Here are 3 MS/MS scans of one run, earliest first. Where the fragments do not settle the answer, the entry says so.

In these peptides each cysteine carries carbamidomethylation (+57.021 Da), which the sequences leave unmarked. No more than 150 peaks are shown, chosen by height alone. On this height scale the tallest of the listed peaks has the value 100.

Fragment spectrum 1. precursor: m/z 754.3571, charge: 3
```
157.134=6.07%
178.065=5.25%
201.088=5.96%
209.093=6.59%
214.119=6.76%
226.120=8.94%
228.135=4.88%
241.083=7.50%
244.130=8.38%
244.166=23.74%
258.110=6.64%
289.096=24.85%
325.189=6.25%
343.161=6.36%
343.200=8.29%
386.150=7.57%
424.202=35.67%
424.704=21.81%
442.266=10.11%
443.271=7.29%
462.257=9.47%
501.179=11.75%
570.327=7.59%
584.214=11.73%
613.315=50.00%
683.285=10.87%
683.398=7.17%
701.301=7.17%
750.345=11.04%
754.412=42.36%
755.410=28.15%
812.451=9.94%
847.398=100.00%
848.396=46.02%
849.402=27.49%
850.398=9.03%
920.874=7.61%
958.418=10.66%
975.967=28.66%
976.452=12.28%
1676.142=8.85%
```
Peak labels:
ion	m/z
y(6)	750.345
y(7)	847.398
y(7)(2+)	424.202
y(8)	976.452
b(2)	214.119
y(2)-18	244.130
y(8)-18	958.418
y(7)(2+) iso1	424.704
y(7) iso1	848.396
y(7) iso2	849.402
y(7) iso3	850.398
First choice: VNNNEM[+15.9949]VALQREPNNPYDK - 60%

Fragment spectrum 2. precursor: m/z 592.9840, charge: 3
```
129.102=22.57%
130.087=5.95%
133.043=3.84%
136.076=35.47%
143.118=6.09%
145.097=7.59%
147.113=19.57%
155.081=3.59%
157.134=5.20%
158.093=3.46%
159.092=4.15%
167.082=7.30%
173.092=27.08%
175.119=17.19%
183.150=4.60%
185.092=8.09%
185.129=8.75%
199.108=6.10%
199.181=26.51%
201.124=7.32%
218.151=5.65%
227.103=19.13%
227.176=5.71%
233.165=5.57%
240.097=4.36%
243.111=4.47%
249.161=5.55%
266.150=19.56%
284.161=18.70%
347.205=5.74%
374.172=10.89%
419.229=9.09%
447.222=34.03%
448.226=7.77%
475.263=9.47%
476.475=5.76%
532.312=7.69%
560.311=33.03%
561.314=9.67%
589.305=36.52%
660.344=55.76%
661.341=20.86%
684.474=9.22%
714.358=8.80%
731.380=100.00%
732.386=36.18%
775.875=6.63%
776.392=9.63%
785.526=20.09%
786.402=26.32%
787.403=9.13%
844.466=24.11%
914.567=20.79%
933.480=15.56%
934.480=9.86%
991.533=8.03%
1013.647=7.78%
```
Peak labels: no ion series assigned
First choice: no confident match

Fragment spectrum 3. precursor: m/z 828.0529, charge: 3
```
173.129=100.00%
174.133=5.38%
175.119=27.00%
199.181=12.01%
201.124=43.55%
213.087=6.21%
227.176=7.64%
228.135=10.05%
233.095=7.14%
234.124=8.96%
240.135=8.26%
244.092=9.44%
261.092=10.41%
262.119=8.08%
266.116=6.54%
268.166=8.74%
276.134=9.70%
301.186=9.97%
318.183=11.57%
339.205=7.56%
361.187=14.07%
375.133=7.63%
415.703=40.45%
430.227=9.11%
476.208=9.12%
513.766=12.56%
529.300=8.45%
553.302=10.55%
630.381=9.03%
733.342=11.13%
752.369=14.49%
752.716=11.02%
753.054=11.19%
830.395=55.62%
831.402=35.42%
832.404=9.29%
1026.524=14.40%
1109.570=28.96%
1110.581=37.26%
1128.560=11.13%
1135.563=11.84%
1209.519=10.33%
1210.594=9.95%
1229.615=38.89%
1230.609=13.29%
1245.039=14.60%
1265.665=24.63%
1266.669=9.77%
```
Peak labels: no ion series assigned
First choice: not identified

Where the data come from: The biological source of the sample is Mus musculus. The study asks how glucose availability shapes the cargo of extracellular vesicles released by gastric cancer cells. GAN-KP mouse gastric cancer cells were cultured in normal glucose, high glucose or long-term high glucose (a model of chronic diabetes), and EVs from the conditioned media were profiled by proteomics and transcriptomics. Experimental condition: strain: GAN-KP gastric cancer cells; material: extracellular vesicles from conditioned medium. Cleaved with trypsin. Note that the instrument was Q Exactive.